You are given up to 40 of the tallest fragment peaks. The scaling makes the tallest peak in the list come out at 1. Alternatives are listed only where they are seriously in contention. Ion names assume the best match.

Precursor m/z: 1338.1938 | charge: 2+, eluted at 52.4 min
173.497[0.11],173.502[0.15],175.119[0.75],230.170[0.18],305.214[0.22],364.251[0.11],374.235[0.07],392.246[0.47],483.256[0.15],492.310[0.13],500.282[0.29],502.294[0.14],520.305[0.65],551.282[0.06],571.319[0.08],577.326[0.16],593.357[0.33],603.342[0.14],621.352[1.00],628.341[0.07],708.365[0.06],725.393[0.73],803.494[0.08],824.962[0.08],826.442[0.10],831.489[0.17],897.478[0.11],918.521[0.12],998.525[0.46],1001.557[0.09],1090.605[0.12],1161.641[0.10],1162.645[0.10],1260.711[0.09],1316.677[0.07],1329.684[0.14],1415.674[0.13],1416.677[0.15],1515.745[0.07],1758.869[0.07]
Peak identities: 175.119 y1 +R, 500.282 y4 +PLD, 571.319 y5 +A, 628.341 y6 +G, 725.393 y7 +P, 826.442 y8 +T, 897.478 y9 +A, 998.525 y10 +T, 1415.674 y14, 392.246 b1 +[+304.2071]-S, 520.305 b2 +Q, 621.352 b3 +T, 831.489 b5 +PL, 918.521 b6 +S, 1090.605 b8 +TA, 1161.641 b9 +A, 1260.711 b10 +V, 483.256 y4-NH3, 708.365 y7-NH3, 502.294 b2-H2O, 603.342 b3-H2O, 1001.557 b7-H2O, 364.251 a1, 492.310 a2, 593.357 a3, 803.494 a5, 1329.684 precursor-NH3^2+, 551.282 int(PGAPLD), 305.214 intact tag, 1162.645 b9 iso1, 1416.677 y14 iso1
Likeliest peptide: [+304.2071]-SQTPLSTAAVSSQDTATPGAPLDR, very strong
Formula: C106[13C]7H188N30[15N]2O42
Monoisotopic mass: 2674.3734 Da
Error: -0.1 ppm
Explained intensity: 89%
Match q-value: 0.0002
Protein: Regulating synaptic membrane exocytosis 1 (Rims1, A0A0G2KAV8)
Residues: 241-264
Organism: Rattus norvegicus
Precursor neutral mass: 2674.373 Da
Order not fixed by the main ion series: P4-L5, T7-A8, S11-D14, P21-D23

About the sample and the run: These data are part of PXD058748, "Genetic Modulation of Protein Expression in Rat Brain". The sample is from Rattus norvegicus. Digest: trypsin. The spectra come from Orbitrap Fusion, and fragmentation was by HCD.